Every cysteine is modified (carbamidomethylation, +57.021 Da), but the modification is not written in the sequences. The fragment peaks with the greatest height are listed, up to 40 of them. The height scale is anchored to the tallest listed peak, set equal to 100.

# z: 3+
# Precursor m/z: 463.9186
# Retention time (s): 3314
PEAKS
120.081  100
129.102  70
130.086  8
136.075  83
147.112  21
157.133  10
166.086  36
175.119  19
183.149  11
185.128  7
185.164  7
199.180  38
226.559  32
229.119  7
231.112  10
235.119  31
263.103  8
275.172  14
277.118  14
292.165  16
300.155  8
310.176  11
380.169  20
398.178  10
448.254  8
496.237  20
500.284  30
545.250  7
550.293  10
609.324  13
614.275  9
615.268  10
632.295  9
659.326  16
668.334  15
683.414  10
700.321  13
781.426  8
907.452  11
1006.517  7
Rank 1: KYVGYGLIDAYK (99%)
PTMs: none
Formula: C67H100N14O18
Monoisotopic mass: 1388.7340 Da
Precursor error: -0.0 ppm
Intensity explained: 36%
Cleavages seen: 7 of 11
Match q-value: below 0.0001
From protein: Subtilisin-like serine protease (Ferpe_1165, H9UCM0)
Location: 424-435
Organism: Fervidobacterium pennivorans
Stretches of unproven order: K1-Y2, V3-G4, Y5-G6, D9-A10
Fragment assignments:
129.102 → y1-H2O
130.086 → y1-NH3
136.075 → immonium Y
147.112 → y1
292.165 → b2
300.155 → int(IDA)
310.176 → y2
448.254 → b4
496.237 → y4
609.324 → y5
668.334 → b6
781.426 → b7

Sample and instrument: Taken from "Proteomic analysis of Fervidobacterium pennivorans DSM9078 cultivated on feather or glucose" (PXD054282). Origin (species): Fervidobacterium pennivorans DSM 9078. Conditions of this sample: strain: DSM 9078; genome: CP003260. The peptides come from proteins digested with trypsin. MS used: Orbitrap Exploris 480.